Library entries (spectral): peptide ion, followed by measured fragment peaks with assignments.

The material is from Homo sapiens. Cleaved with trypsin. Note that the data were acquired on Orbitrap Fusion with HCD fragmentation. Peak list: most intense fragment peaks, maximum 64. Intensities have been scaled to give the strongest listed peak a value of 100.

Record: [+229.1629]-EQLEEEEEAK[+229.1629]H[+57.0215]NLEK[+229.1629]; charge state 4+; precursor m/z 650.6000
167.092 100
226.270 19
230.170 81 whole tag
230.197 5
241.082 10 EE-H2O internal
248.181 8
259.092 13 EE internal
309.130 5 H[+57.0215]N internal
313.246 5
331.216 6 a_1
359.213 14 b_1
370.121 5
376.278 29 y_1
429.303 7 AK[+229.1629] internal
463.764 13 y_5++
487.269 44 b_2
505.317 36 y_2
531.264 6
558.345 8 EAK[+229.1629] internal
572.360 7 a_3
600.355 37 b_3
608.315 6
613.983 15
618.401 35 y_3
623.316 13 b_11+++
642.400 18 y_6++
646.101 7 prec-H2O++++
646.339 17 prec-NH3++++
661.331 15 b_12+++
661.665 23 b_12+++ 13C
674.377 5
677.915 15 y_7++
687.387 6 EEAK[+229.1629] internal
701.397 5 a_4
715.418 8 y_4-NH3
729.395 42 b_4
731.413 6
732.444 40 y_4
742.430 15 y_8++
743.424 6
757.356 6
806.948 10 y_9++
809.414 6
814.436 6
814.759 8
823.428 17
823.943 11
828.932 5 b_10-NH3++
837.436 40 b_10++
858.437 30 b_5
862.966 6 y_10-NH3++
871.470 8 y_10++
912.934 5
926.526 16 y_5
927.512 5
935.999 7 y_11++
987.487 19 b_6
988.475 8
992.511 6
1000.509 5 y_12++
1116.521 10 b_7
1245.558 6 b_8
1316.604 9 b_9
1333.622 8
Chance of being right: 90%